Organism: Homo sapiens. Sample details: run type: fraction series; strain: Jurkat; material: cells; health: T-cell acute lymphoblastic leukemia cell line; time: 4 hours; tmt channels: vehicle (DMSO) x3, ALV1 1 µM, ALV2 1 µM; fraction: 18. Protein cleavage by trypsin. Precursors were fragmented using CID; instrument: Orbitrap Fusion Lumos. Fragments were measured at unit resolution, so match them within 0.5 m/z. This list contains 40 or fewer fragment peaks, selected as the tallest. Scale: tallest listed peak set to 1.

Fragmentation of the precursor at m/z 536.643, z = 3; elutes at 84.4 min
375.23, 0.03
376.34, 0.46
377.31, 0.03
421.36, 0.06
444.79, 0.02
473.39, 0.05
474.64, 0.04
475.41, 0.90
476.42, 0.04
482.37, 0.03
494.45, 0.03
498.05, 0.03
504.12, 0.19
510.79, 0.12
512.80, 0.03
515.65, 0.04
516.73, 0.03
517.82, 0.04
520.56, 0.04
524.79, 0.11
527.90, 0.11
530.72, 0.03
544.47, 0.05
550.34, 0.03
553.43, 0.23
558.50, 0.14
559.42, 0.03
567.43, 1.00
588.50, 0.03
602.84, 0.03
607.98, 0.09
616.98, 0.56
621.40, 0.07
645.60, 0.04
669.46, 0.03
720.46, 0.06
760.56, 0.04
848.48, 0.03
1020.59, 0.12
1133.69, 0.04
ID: RFSMVVQDGIVK[TMT6plex] - 0.99
Elemental formula: C69[13C]4H123N18[15N]O19S
Theoretical neutral mass: 1606.9068 Da
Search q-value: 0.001
Source protein: Peroxiredoxin-5, mitochondrial (PRDX5, P30044)
Observed mass: 1606.907 Da
Order taken from the database: R1-V5
Fragment matches: y1 at 376.34, y1 13C at 377.31, y6^2 at 444.79, b8-H2O^2 at 473.39, y2 at 475.41, y2 13C at 476.42, b8^2 at 482.37, b9^2 at 510.79, b10-H2O^2 at 558.50, b10^2 at 567.43, y3 at 588.50, b11-H2O^2 at 607.98, b11^2 at 616.98, b5 at 621.40, y4 at 645.60, b6 at 720.46, y5 at 760.56, b7 at 848.48, b9 at 1020.59, b10 at 1133.69